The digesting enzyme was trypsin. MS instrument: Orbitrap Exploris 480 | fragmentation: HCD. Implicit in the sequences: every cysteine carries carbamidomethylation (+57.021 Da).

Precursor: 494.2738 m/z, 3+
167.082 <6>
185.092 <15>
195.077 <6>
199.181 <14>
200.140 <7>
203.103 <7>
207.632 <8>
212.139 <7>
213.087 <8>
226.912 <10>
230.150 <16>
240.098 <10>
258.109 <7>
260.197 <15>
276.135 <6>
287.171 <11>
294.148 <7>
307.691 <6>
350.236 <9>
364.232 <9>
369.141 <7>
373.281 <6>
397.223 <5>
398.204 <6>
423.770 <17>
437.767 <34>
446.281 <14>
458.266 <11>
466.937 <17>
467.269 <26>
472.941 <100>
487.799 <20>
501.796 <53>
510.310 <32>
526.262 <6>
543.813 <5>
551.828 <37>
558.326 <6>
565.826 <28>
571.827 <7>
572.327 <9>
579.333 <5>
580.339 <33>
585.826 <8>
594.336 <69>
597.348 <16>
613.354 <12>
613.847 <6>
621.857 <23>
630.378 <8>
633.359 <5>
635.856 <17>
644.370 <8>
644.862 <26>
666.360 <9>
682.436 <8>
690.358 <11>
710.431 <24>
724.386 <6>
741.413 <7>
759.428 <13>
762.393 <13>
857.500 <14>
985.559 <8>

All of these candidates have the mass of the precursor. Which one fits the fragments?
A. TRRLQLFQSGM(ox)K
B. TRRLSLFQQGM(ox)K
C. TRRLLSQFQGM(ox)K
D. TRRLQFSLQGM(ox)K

(B)
b and y ions matched in the spectrum: 4 for A, 8 for B, 6 for C and 5 for D.

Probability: 99%
Explained peaks: 472.941 precursor-CH4SO^3+ | 594.336 b10^2+ | 501.796 b8^2+ | 437.767 b7^2+ | 510.310 b4-NH3 | 565.826 b9^2+ | 710.431 b6-NH3 | 230.150 y2-CH4SO | 597.348 b5-NH3 | 857.500 b7-NH3 | 287.171 y3-CH4SO | 690.358 y6-CH4SO | 364.232 b6^2+ | 585.826 b10-NH3^2+ | 985.559 b8-NH3 | 207.632 b3^2+ | 294.148 y2 | 276.135 y2-H2O | 307.691 b5^2+